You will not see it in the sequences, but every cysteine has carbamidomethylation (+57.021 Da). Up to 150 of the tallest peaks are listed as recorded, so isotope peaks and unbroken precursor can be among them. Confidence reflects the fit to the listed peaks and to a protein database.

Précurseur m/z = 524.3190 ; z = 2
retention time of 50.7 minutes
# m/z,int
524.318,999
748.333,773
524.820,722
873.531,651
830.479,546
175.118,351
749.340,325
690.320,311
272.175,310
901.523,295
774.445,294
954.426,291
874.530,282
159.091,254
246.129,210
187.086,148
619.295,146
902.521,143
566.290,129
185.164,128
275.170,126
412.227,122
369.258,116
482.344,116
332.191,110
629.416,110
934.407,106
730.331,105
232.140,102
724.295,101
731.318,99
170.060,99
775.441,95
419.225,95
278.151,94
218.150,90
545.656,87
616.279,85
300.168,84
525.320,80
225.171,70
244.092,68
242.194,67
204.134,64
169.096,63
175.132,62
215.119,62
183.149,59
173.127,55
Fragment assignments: [(218.15, "y2"), (275.17, "y3"), (332.19, "y4"), (419.23, "y5"), (566.29, "y6"), (369.26, "b3"), (482.34, "b4"), (629.42, "b5"), (830.48, "b8"), (901.52, "b9"), (242.19, "a2"), (873.53, "a9"), (524.32, "p(2+)"), (524.82, "p(2+) iso1"), (525.32, "p(2+) iso2"), (874.53, "a9 iso1"), (902.52, "b9 iso1")]
First choice: RIVIFSGGAK [0.99]
Modifications: none
Calculated mass: 1046.6237 Da
Backbone bonds with an ion: 7 of 9
Measured neutral mass: 1046.623 Da

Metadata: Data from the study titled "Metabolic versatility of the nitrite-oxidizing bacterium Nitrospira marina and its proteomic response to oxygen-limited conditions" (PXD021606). Biological source: Nitrospira marina Nb-295. Conditions of this sample: strain: Nb-295; material: cells. Enzyme used for proteolysis: trypsin. The mass spectrometer used for acquisition was Q Exactive.